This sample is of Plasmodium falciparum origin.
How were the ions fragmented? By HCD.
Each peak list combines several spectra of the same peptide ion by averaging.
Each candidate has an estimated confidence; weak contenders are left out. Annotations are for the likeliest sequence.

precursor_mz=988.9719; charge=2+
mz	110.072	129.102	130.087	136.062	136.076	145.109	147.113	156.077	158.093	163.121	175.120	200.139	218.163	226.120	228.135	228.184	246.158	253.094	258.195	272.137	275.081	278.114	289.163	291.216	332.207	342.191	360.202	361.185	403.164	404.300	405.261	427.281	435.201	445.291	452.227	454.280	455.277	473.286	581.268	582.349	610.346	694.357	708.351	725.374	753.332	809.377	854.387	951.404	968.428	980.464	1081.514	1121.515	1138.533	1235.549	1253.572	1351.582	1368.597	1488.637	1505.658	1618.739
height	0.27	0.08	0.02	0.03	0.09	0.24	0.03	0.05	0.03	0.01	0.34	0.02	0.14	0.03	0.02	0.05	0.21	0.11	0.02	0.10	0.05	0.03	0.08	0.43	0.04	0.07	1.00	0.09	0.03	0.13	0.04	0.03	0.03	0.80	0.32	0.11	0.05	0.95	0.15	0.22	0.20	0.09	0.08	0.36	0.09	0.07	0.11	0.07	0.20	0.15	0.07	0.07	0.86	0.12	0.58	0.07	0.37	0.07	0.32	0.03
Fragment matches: 360.202 = b2, 473.286 = b3, 1138.533 = y9, 445.291 = a3, 725.374 = b5, 175.120 = y1, 452.227 = y3, 110.072 = immonium H, 145.109 = whole tag, 582.349 = a4, 246.158 = b1, 968.428 = y7, 610.346 = b4, 980.464 = p-NH3++, 581.268 = y4, 218.163 = a1, 1235.549 = y10-NH3, 253.094 = int HD, 854.387 = y6, 272.137 = y2-NH3, 694.357 = y5, 136.076 = immonium Y, 289.163 = y2, 708.351 = b5-NH3, 951.404 = y7-NH3, 1081.514 = y8, 1121.515 = y9-NH3, 342.191 = b2-H2O, 809.377 = y13++, 455.277 = b3-H2O, 275.081 = int NC[Carbamidomethyl], 332.207 = a2, 435.201 = y3-NH3, 278.114 = int YN, 403.164 = int C[Carbamidomethyl]LE, 158.093 = y1-NH3, 200.139 = int NI-CO, 228.135 = int NI
Match: [iTRAQ4plex]-TNIHDNGINC[Carbamidomethyl]LEYNR
Confidence: 99%
Also possible: n/a
Modifications: an iTRAQ 4-plex tag on the N-terminus and carbamidomethylation on C10 | Chemical formula: C79[13C]3H129N26[15N]O28S | Matched intensity: 75% | Cleavages seen: 14 of 14 | Order not shown by the fragments: none